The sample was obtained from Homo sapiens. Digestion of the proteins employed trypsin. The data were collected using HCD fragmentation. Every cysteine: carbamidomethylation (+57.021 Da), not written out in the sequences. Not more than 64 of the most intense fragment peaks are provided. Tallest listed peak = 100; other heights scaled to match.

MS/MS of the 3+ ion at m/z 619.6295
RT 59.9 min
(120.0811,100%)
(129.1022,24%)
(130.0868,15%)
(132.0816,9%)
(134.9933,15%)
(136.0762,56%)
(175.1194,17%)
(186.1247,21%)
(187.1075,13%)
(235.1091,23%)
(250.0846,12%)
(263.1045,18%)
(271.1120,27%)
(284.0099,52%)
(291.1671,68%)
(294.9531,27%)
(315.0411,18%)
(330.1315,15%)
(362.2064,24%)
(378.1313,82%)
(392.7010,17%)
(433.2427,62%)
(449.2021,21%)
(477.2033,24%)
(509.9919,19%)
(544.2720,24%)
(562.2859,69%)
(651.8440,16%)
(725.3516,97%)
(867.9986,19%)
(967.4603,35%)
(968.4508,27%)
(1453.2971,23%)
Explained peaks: 291.1671: y3 +SGK, 362.2064: y4 +A, 433.2427: y5 +A, 562.2859: y6 +E, 725.3516: y7 +Y, 967.4603: y10 +GNA, 263.1045: b2 +FD, 378.1313: b3 +D, 477.2033: b4 +V, 129.1022: y1-18, 130.0868: y1-17, 186.1247: y2-18, 187.1075: y2-17, 544.2720: y6-18, 235.1091: a2, 330.1315: internal DDV, 120.0811: Imm-F, 136.0762: Imm-Y
Top hit: FDDVVTNVGNAYEAASGK - firm
Modified residues: none
Molecular formula: C80H121N21O30
Precursor error: +4.2 ppm
Source protein: Complement C1q-like protein 4 (C1QL4, Q86Z23)
Location: 128-145